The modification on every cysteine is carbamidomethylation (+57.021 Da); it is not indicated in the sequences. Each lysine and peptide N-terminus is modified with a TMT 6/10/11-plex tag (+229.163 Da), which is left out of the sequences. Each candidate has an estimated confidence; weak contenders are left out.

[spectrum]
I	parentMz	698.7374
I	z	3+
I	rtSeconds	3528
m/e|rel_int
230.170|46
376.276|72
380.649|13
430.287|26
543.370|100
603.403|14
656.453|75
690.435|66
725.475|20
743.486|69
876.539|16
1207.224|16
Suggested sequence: SLIISVDSSSSVSNIK, near certain, 99%
Formula: C85[13C]8H162N20[15N]2O31; Calculated mass: 2093.1985 Da; Mass error: -3.9 ppm; Intensity explained: 95%; Bond coverage: 8 of 15; Organism: Danio rerio; Cleavage: one end was not made by the enzyme; Stretches of unproven order: S1-L2, V6-S10, S11-V12, N14-I15
What each peak is:
230.170,intact tag
376.276,y1
430.287,b2
543.370,b3
603.403,y3
656.453,b4
690.435,y4
725.475,b5-H2O
743.486,b5
876.539,y6

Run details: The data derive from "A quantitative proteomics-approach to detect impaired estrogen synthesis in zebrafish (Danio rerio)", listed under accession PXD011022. This one is from Danio rerio. Protease for the digest: trypsin. Spectrometer: Q Exactive.